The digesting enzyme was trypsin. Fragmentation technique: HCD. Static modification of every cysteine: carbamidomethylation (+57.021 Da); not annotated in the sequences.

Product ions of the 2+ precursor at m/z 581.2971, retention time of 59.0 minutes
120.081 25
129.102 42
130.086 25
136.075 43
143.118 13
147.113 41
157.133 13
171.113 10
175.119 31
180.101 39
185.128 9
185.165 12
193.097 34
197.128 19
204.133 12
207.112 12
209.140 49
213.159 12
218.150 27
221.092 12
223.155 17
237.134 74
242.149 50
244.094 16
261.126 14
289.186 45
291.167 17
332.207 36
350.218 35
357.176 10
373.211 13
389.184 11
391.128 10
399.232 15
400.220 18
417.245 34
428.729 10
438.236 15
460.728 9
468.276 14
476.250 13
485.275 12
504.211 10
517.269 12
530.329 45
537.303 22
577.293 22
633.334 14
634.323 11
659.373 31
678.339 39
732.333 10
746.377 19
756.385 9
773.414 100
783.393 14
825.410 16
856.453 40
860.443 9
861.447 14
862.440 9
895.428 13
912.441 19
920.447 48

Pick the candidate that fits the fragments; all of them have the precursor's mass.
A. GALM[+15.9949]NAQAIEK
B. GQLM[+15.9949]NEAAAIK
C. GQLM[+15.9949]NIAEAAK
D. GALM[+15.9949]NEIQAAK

D
Per candidate, the matched b and y ions number 8 for A, 1 for B, 3 for C and 12 for D.

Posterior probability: 99%
Peaks accounted for:
y1-18	129.102
y1-17	130.086
y1	147.113
y2	218.150
b3	242.149
y3	289.186
NEI internal	357.176
b4	389.184
M[+15.9949]NE internal	391.128
y4-18	399.232
y4-17	400.220
y4	417.245
y8-64^2	428.729
y8^2	460.728
LM[+15.9949]NE internal	504.211
y9^2	517.269
y5	530.329
y6	659.373
y7-17	756.385
y7	773.414
y8-64	856.453
y8	920.447